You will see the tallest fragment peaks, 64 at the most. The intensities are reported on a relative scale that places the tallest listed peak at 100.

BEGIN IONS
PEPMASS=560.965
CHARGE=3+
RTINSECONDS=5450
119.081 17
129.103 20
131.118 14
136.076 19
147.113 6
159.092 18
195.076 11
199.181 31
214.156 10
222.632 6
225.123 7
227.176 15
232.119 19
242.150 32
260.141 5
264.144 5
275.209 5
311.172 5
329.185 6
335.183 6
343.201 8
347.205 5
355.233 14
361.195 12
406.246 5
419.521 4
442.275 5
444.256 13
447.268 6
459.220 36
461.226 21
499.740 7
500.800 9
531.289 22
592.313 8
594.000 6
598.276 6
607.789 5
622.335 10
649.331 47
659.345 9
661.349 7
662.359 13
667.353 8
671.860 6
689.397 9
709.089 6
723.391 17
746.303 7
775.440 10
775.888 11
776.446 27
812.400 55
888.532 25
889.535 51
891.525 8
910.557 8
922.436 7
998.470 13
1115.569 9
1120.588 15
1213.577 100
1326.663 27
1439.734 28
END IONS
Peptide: IQLIGGTWYGGEMKK - very strong, 99%
PTMs: none
Theoretical neutral mass: 1679.8705 Da
Explained intensity: 46%
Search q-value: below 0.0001
Order taken from the database: I1-Q2, G5-T7, G11-E12
Fragment annotation: y1 147.113; y2 275.209; y3 406.246; y5 592.313; y6 649.331; y7 812.400; y8 998.470; y8(2+) 499.740; y11 1213.577; y12 1326.663; y13 1439.734; b2 242.150; b3 355.233; y1-H2O 129.103; y11-H2O(2+) 598.276; y14-NH3(2+) 775.888; b2-NH3 225.123; a2 214.156; int. MK 260.141; int. IGGT 329.185; imm(Y) 136.076; imm(W) 159.092
Another precursor seems to contribute: LLIVKDIDIQSPTAR (3+, m/z 561.33): b2 227.176; y3 347.205; y4 444.256; y5 531.289; y6 659.345; b8 910.557; y10 1115.569

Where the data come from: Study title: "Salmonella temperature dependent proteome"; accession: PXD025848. Sample origin: Salmonella enterica subsp. enterica serovar Typhimurium str. 14028S. Recorded for this sample: strain: 14028s (NCTC 12023); genotype: wild type; material: whole cell lysate; treatment: growth temperature 20 °C; medium: LB medium. The digesting enzyme was trypsin. Data were collected on Q Exactive.